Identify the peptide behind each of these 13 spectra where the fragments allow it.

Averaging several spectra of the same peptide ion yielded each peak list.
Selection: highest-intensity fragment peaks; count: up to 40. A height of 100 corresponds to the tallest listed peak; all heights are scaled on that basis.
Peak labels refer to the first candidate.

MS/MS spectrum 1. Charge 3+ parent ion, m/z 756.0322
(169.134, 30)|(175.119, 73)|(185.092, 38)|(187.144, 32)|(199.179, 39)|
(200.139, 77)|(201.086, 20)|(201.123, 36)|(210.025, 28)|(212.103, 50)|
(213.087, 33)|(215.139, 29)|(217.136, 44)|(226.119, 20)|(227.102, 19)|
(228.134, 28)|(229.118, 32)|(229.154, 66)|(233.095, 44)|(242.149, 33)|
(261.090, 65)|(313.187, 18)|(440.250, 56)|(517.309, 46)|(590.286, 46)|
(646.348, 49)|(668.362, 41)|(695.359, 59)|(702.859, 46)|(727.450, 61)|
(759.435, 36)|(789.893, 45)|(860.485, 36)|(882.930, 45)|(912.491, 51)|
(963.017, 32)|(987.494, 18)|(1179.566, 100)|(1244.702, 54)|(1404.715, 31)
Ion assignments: 175.119 y1, 233.095 a2, 261.090 b2, 313.187 int(SPK), 590.286 y10++, 668.362 y5, 702.859 y12++, 789.893 y14++, 882.930 y15++, 1179.566 y10, 1404.715 y12
Proposed sequence: EMIQWSSPKPQNGDWHIGR [90%]
Monoisotopic mass: 2265.0749 Da
Residues the ladder does not order: E1-M2, I3-Q4, P8-K9, P10-D14, W15-G18

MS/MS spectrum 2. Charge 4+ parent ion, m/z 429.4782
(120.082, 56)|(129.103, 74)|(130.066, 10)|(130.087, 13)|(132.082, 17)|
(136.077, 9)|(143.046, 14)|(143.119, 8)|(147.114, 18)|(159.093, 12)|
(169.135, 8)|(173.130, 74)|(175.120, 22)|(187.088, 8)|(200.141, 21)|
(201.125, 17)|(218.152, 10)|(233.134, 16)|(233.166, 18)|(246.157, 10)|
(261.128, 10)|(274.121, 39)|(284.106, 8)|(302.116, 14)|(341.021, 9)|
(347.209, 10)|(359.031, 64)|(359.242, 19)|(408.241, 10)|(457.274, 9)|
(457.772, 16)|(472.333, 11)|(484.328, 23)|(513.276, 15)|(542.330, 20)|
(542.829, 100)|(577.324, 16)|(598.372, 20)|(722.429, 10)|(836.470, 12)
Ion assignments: 120.082 Imm-F, 129.103 y1-H2O, 130.087 y1-NH3, 147.114 y1, 159.093 Imm-W, 200.141 y2-H2O, 201.125 y2-NH3, 218.152 y2, 274.121 a2, 284.106 b2-H2O, 302.116 b2, 347.209 y6-H2O++, 513.276 y10++, 577.324 y11++
Proposed sequence: DWFLKAAGDEKHVAK [90%]
Monoisotopic mass: 1713.8839 Da
Residues the ladder does not order: D1-W2, F3-L4, A6-V13

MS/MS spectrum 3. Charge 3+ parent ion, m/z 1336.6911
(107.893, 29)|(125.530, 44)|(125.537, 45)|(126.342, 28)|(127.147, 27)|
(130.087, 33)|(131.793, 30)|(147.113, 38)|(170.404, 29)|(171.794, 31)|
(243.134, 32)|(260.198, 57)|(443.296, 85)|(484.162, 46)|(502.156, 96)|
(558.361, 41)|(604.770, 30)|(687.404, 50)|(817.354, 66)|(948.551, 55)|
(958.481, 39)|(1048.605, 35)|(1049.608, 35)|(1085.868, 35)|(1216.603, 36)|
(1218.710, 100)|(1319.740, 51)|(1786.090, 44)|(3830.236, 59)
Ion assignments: 130.087 y1-NH3, 147.113 y1, 243.134 b2, 260.198 y2, 558.361 y5, 687.404 y6, 958.481 b9-H2O, 1048.605 y9, 1049.608 y9 isotope, 1218.710 y11
Proposed sequence: ELASLLSDFGLDIVAQTDLGVDSAEETGLTFIENAILK [60%]; alternatively something unlisted [40%]

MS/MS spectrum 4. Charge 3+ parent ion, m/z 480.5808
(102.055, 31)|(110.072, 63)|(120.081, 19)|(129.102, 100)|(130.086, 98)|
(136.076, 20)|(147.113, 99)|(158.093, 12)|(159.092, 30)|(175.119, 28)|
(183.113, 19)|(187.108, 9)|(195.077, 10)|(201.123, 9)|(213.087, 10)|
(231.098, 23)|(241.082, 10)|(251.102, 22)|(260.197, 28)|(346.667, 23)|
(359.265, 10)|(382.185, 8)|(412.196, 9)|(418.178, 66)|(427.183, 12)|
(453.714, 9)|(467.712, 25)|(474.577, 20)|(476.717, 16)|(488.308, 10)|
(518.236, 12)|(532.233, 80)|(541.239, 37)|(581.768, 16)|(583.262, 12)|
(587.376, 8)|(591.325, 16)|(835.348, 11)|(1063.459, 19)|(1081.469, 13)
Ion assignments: 102.055 a1, 110.072 Imm-H, 129.102 y1-H2O, 130.086 y1-NH3, 147.113 y1, 159.092 Imm-W, 231.098 a2, 241.082 b2-H2O, 260.197 y2, 359.265 y3, 418.178 b6-H2O++, 427.183 b6++, 467.712 b7-H2O++, 474.577 prec-H2O+++, 476.717 b7++, 488.308 y4, 532.233 b8-H2O++, 541.239 b8++, 581.768 b9-H2O++, 583.262 b4-H2O, 587.376 y5, 591.325 y9++, 835.348 b6-H2O, 1063.459 b8-H2O, 1081.469 b8
Proposed sequence: EEWRHDVEVLK [99%]
Monoisotopic mass: 1438.7205 Da
Residues the ladder does not order: W3-D6

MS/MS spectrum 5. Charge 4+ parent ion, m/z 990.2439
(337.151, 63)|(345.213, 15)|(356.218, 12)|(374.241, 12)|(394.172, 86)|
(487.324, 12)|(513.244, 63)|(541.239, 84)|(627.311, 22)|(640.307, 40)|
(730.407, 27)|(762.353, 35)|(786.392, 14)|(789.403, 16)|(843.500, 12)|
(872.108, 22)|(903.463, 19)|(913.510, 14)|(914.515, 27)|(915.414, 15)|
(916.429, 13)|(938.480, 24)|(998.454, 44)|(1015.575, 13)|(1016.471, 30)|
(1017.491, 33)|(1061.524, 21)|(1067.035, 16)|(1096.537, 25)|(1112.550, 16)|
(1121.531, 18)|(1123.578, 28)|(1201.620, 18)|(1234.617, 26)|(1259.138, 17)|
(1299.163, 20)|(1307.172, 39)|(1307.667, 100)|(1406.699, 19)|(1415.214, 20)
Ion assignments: 337.151 b3-H2O, 356.218 int(ELI), 374.241 y3, 394.172 b4-H2O, 487.324 y4, 541.239 b5-H2O, 640.307 b6-H2O, 730.407 y6, 843.500 y7, 872.108 y24+++, 914.515 y8, 915.414 b9, 916.429 b9 isotope, 938.480 y16++, 998.454 b10-H2O, 1015.575 y9, 1016.471 b10, 1017.491 y18++, 1067.035 y19++, 1123.578 y20++, 1201.620 y22++, 1259.138 y23++, 1299.163 y24-NH3++, 1307.667 y24++, 1406.699 y12-H2O, 1415.214 y26++
Proposed sequence: EPQGFVADATINTPN(deam)GVLVASGKHEDMYTAINELINK [85%]; alternatively something unlisted [15%]
Monoisotopic mass: 3956.9466 Da
Residues the ladder does not order: E1-A9, N12-T13, G16-V17, A20-S21, G22-Y28, N32-E33, I35-K37

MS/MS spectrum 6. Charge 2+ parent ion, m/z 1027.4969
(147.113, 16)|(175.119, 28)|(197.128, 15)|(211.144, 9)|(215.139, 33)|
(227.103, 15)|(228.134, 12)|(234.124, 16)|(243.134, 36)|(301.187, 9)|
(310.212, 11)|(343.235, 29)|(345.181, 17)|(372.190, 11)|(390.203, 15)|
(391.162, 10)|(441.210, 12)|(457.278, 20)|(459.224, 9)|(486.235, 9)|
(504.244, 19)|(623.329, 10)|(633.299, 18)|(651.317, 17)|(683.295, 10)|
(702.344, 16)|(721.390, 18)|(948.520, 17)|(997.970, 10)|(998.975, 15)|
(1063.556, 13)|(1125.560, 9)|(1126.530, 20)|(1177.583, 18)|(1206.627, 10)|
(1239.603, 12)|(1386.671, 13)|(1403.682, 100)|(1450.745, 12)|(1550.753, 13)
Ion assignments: 147.113 y1, 197.128 int(PV), 215.139 a2, 227.103 int(PE), 228.134 int(NI), 243.134 b2, 343.235 y3, 372.190 b3-H2O, 390.203 b3, 457.278 y4, 486.235 b4-H2O, 504.244 b4, 623.329 a5, 633.299 b5-H2O, 651.317 b5, 683.295 int(PENN(deam)NI), 702.344 y12++, 721.390 y6, 948.520 y8, 1063.556 y9, 1177.583 y10, 1386.671 y12-NH3, 1403.682 y12, 1550.753 y13
Proposed sequence: ELFNFPENN(deam)NITYNPVK [85%]; alternatively ELFNFPENNN(deam)ITYNPVK [5%]; alternatively ELFNFPEN(deam)NNITYNPVK [5%]
These differ only in where the modification sits.
Monoisotopic mass: 2052.9793 Da
Residues the ladder does not order: E1-L2, P6-E7, N10-I11, T12-Y13, P15-V16

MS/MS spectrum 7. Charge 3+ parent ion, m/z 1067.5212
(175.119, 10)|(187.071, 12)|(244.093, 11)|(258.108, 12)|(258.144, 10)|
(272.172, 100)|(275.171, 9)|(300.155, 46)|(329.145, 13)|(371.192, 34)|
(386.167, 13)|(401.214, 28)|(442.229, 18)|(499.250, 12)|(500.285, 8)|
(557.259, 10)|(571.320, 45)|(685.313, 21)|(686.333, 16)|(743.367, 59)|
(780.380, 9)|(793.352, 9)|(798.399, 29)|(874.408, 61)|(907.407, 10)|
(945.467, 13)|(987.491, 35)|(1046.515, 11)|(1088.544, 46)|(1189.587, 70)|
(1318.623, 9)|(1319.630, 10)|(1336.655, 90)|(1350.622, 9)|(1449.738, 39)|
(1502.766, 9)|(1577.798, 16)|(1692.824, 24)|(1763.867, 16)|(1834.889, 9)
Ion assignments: 258.144 y2-NH3, 275.171 y2, 685.313 b6-CH4SO, 743.367 y12-NH3++, 793.352 b13++, 798.399 b7-CH4SO, 907.407 b15++, 1350.622 b22++, 1502.766 y12
Proposed sequence: DMM(ox)IEILRDEEGHIDWLETELDLIQK [45%]; alternatively DM(ox)MIEILRDEEGHIDWLETELDLIQK [15%]; alternatively something unlisted [40%]
These differ only in where the modification sits.

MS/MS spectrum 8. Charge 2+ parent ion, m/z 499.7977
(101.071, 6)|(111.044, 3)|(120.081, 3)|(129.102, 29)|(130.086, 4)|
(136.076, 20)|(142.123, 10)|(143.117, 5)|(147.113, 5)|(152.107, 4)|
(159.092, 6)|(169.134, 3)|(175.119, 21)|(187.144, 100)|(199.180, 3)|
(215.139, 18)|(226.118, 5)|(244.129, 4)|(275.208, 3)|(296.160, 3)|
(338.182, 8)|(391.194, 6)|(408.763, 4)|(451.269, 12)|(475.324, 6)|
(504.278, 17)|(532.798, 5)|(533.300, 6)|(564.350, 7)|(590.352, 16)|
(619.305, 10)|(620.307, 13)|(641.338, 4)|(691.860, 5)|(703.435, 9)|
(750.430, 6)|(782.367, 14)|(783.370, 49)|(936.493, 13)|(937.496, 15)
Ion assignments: 129.102 y1-H2O, 130.086 y1-NH3, 147.113 y1, 275.208 y2, 296.160 b3, 408.763 y7++, 475.324 y4, 590.352 y5, 703.435 y6
Proposed sequence: E(pyro)ALLDSLKK [90%]
Monoisotopic mass: 997.5808 Da
Residues the ladder does not order: E1-A2, S6-L7

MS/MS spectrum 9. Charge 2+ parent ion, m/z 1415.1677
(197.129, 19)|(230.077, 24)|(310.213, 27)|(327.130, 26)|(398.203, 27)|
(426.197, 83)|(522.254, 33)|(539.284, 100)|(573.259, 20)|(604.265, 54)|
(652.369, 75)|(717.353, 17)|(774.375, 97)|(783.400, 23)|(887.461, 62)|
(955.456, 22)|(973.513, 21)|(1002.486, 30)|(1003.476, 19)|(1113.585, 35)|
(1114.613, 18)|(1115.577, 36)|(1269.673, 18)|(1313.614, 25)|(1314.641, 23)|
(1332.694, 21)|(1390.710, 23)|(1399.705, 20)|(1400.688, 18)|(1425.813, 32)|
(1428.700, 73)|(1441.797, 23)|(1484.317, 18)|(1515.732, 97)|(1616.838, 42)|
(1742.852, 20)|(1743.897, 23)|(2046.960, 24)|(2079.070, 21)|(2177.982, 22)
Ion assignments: 197.129 int(PV), 230.077 b2, 310.213 int(PVL), 327.130 b3, 398.203 a4, 426.197 b4, 522.254 b5-NH3, 539.284 b5, 604.265 y5, 652.369 b6, 717.353 y6, 774.375 y7, 783.400 b7, 887.461 y8, 955.456 b9, 1002.486 y9, 1003.476 y9 isotope, 1115.577 y10, 1428.700 y13, 1515.732 y14, 2177.982 y20
Proposed sequence: DNPVLIMGDMN(deam)ISPTDLDIGIGEENR [99%]
Monoisotopic mass: 2828.3208 Da
Residues the ladder does not order: D1-N2, G8-D9, M10-I12, P14-D16, G22-R26

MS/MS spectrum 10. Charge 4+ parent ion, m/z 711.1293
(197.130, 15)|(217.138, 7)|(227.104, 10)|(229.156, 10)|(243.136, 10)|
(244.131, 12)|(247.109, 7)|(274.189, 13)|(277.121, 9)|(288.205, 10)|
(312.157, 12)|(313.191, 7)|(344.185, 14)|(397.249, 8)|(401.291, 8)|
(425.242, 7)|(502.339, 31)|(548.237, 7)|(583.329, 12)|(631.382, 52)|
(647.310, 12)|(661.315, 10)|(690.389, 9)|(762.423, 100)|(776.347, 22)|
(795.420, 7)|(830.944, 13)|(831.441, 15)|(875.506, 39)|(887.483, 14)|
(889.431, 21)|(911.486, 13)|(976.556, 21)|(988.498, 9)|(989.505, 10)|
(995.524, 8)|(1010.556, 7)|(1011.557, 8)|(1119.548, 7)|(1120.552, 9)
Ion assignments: 243.136 b2, 277.121 int(FE), 288.205 y2, 312.157 b3-H2O, 344.185 int(ETL), 401.291 y3, 425.242 b4-H2O, 502.339 y4, 631.382 y5, 762.423 y6, 875.506 y7, 976.556 y8
Proposed sequence: ELSINDEVIKLTAFEYTIMETLIR [90%]
Monoisotopic mass: 2840.4881 Da
Residues the ladder does not order: E1-L2, S3-Y16, I23-R24

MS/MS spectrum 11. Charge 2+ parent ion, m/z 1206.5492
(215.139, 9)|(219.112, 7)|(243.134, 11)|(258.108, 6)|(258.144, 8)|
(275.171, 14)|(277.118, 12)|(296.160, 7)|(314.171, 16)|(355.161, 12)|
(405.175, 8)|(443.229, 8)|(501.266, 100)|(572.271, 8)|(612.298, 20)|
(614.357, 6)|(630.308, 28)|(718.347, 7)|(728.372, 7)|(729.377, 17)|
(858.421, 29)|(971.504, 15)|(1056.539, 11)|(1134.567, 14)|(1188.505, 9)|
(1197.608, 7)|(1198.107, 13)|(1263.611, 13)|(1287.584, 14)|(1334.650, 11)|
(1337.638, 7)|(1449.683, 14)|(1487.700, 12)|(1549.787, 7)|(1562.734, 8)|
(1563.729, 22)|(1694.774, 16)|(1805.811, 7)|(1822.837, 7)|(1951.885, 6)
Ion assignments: 215.139 a2, 219.112 int(AF), 243.134 b2, 258.108 int(EQ), 258.144 y2-NH3, 275.171 y2, 277.118 int(FE), 296.160 b3-H2O, 314.171 b3, 355.161 int(PEQ), 405.175 int(FEQ), 443.229 b4-H2O, 501.266 y4, 572.271 b5-H2O, 612.298 y5-H2O, 630.308 y5, 718.347 b6, 729.377 y6, 858.421 y7, 971.504 y8, 1134.567 y9, 1263.611 y10, 1334.650 y11, 1449.683 y12, 1563.729 y13, 1694.774 y14, 1805.811 y15-NH3, 1822.837 y15
Proposed sequence: ELAFEQMNN(deam)AEYIEVEPEQK [90%]; alternatively ELAFEQMN(deam)NAEYIEVEPEQK [10%]
These differ only in where the modification sits.
Monoisotopic mass: 2411.0839 Da
Residues the ladder does not order: E1-L2, F4-E5, P17-E18, Q19-K20

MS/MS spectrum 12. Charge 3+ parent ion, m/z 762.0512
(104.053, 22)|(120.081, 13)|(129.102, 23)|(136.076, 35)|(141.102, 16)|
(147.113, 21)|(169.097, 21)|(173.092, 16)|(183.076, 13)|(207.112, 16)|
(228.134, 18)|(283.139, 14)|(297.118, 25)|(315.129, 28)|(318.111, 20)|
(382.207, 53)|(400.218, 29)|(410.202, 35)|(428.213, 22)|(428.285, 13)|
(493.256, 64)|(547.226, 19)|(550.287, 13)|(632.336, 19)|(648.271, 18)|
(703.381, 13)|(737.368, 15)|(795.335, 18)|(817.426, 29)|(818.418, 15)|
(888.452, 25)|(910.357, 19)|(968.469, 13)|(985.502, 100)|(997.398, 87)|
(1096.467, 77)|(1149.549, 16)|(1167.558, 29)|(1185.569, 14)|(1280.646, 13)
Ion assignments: 104.053 Imm-M, 120.081 Imm-F, 129.102 y1-H2O, 147.113 y1, 283.139 int(PAN), 318.111 b3, 493.256 y11++, 632.336 y7, 888.452 y10, 968.469 y11-NH3, 985.502 y11
Proposed sequence: EGMIGN(deam)VHFVTIPANANASAAAK [85%]; alternatively something unlisted [15%]
Monoisotopic mass: 2283.1318 Da
Residues the ladder does not order: E1-M3, I4-I12, A14-A16, N17-A22

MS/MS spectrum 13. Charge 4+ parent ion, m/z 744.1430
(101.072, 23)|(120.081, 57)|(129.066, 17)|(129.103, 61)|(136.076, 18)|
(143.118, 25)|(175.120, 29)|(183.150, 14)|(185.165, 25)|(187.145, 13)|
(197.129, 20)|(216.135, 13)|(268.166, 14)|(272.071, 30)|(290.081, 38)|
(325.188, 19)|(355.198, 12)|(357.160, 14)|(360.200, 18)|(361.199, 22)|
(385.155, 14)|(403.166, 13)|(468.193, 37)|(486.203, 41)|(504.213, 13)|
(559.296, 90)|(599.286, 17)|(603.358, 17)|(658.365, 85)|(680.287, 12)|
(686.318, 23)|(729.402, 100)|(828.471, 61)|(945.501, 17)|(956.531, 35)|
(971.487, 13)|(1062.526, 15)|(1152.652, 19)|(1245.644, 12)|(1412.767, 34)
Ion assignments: 101.072 Imm-Q, 120.081 Imm-F, 136.076 Imm-Y, 175.120 y1, 197.129 int(PV), 216.135 int(SK), 268.166 int(PLG), 272.071 b2-H2O, 290.081 b2, 325.188 int(PVQ), 355.198 int(SPLG), 360.200 y3, 385.155 b3-H2O, 403.166 b3, 486.203 b4-H2O, 504.213 b4, 559.296 y5, 599.286 b5-H2O, 658.365 y6, 686.318 b6-H2O, 729.402 y7, 828.471 y8, 945.501 y17++, 956.531 y9, 971.487 b9, 1152.652 y11, 1412.767 y13
Proposed sequence: EC(cam)ITISPLGIFDSKPYPVQVAVAQANR [99%]
Monoisotopic mass: 2972.5430 Da
Residues the ladder does not order: E1-C2, I5-G9, F11-K14, P15-Y16, P17-V18, A23-Q24, A25-N26

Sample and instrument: Derived from Escherichia coli. Note that fragmentation was by HCD.